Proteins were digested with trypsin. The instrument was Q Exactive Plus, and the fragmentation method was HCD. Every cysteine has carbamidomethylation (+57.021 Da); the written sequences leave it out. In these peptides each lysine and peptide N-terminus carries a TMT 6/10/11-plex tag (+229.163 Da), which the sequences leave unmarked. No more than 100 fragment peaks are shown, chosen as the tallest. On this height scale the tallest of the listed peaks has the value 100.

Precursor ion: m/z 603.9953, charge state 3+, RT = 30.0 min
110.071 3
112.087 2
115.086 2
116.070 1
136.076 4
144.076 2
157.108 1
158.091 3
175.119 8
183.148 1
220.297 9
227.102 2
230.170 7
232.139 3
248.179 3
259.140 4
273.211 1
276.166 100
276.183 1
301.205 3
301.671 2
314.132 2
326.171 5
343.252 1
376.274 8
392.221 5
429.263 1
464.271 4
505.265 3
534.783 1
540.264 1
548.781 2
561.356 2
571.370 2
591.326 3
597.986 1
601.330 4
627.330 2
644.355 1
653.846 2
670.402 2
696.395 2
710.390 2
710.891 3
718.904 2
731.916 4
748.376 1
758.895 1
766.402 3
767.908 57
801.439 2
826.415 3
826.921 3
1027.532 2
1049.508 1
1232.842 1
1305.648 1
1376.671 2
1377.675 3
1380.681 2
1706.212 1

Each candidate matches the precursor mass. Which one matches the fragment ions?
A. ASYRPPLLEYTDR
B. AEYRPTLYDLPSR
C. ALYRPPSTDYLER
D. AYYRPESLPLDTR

Answer: D
How many b and y ions match? 3 for A, 2 for B, 2 for C and 14 for D.

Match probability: 0.99
Labelled peaks: 112.087: imm. R-NH3, 136.076: imm. Y, 157.108: y1-H2O, 158.091: y1-NH3, 175.119: y1, 227.102: int PE, 230.170: tag ion, 259.140: y2-NH3, 273.211: a1, 276.166: y2, 301.205: b1, 314.132: int PES, 326.171: int PLD, 392.221: b4 2+, 464.271: b2, 505.265: b6 2+, 540.264: b7-NH3 2+, 548.781: b7 2+, 597.986: parent-H2O 3+, 601.330: y5, 627.330: b3, 653.846: b9 2+, 696.395: y6-H2O, 710.390: b10 2+, 710.891: b10 2+ 13C, 758.895: b11-H2O 2+, 766.402: b4-NH3, 767.908: b11 2+, 801.439: y7, 1027.532: y9